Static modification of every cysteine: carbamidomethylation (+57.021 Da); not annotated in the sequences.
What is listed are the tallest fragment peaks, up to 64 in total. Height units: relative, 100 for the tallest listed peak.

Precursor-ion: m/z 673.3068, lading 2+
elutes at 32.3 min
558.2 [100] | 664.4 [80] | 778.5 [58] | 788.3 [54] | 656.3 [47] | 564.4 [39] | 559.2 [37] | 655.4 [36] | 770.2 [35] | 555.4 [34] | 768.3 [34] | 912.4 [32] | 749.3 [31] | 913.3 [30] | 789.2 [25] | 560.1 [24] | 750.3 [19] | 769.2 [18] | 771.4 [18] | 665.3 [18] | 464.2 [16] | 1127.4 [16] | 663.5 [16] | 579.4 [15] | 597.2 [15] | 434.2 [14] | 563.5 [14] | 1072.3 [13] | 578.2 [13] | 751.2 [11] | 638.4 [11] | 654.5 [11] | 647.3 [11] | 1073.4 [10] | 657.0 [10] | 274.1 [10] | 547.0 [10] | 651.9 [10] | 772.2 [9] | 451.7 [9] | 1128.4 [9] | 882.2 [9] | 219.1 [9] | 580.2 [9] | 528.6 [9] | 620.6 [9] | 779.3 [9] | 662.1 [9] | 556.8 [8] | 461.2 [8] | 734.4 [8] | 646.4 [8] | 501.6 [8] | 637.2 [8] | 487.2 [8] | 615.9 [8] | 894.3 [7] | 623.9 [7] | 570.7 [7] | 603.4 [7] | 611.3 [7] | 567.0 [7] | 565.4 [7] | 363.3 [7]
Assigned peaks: b2 274.1, b3 434.2, y4 461.2, y5 558.2, y5 13C 559.2, b5 578.2, parent-H2O++ 664.4, y7 768.3, y7 13C 769.2, b7-H2O 770.2, b7-H2O 13C 771.4, b7 788.3, b7 13C 789.2, y9-H2O 894.3, y9 912.4, y10 1072.3, y10 13C 1073.4
Call: CLCGSPLPPCGK
Est. probability: 90%
Competing matches: none in contention
Modifications: only the fixed ones | Molecular formula: C55H92N16O17S3 | Calculated mass: 1344.5988 Da | Mass error: +0.1 ppm | Share of listed intensity explained: 42%

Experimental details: Proteins were cut into peptides with trypsin. These are CID spectra. Expect fragment mass errors of up to 0.5 m/z.